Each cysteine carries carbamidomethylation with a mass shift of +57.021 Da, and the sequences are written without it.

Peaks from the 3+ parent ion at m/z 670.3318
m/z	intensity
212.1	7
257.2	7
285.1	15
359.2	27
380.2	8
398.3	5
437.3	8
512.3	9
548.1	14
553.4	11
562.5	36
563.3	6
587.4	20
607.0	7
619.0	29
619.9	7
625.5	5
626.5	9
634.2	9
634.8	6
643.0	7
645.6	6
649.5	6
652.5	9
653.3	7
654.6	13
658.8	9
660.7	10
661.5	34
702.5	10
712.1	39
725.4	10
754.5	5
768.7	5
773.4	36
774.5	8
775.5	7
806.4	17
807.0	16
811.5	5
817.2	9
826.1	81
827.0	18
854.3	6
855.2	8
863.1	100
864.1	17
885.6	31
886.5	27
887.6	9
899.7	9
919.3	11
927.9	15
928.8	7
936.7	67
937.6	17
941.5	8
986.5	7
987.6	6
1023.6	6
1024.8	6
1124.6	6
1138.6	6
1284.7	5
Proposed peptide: HFLNNVCTHIADLDFGK(+8)
Match confidence: 0.99
Other possibilities: none found
Modified residues: a heavy SILAC label on K17; Precursor error: +1.0 ppm; From protein: ABC transporter ATP-binding protein (NWMN_1303, A0A0H3KCP0); Observed mass: 2007.974 Da; Order not fixed by the main ion series: G16-K17
Interpreted peaks:
212.1 → y2
257.2 → a2
285.1 → b2
359.2 → y3
380.2 → b3-H2O
398.3 → b3
512.3 → b4 or y9^2+
553.4 → b9-H2O^2+
562.5 → b9^2+
587.4 → y5
626.5 → b5
643.0 → y11^2+
654.6 → b11^2+
702.5 → y6
712.1 → b12^2+
725.4 → b6
768.7 → b13^2+
773.4 → y7
774.5 → y7 M+1
806.4 → y14^2+
817.2 → b14-H2O^2+
826.1 → b14^2+
863.1 → y15^2+
885.6 → b7
899.7 → b15^2+
936.7 → y16^2+
986.5 → b8
987.6 → b8 M+1
1023.6 → y9
1124.6 → y10
1284.7 → y11

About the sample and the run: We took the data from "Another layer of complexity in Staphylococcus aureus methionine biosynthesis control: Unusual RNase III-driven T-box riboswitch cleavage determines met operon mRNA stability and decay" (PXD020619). The sample originates from Staphylococcus aureus subsp. aureus str. Newman. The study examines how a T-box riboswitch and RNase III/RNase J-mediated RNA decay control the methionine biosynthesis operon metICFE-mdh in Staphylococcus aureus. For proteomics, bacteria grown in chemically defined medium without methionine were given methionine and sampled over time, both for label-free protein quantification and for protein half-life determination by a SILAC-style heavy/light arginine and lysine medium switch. The protease here was trypsin. MS/MS fragmentation: CID. Fragment m/z values are accurate only to about 0.5.